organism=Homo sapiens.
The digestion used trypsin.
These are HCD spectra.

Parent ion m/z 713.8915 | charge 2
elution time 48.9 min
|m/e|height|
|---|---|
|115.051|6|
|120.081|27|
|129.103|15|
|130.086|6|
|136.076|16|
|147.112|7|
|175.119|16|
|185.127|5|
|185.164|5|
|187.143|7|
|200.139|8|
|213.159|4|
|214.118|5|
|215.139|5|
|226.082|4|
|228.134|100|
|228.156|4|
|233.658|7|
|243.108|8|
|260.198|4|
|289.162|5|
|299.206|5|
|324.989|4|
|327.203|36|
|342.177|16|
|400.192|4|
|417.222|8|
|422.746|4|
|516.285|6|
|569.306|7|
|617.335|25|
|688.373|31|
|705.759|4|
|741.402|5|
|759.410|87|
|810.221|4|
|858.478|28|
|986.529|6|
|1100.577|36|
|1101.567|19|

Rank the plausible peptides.
[+43.0058]-ALVNQVAATVQNR (99%)

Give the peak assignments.
175.119,y1
289.162,y2
417.222,y3
516.285,y4
617.335,y5
688.373,y6
759.410,y7
858.478,y8
986.529,y9
1100.577,y10
115.051,b1
228.134,b2
327.203,b3
569.306,b5
400.192,y3-17
741.402,y7-18
200.139,a2
299.206,a3
185.164,int(LV-28)
213.159,int(LV)
214.118,int(VN)
243.108,int(NQ)
342.177,int(VNQ)

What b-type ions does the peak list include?
b1, b2, b3 and b5.

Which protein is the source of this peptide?
Probable ATP-dependent RNA helicase DDX60 (DDX60, Q8IY21), residues 819 to 831.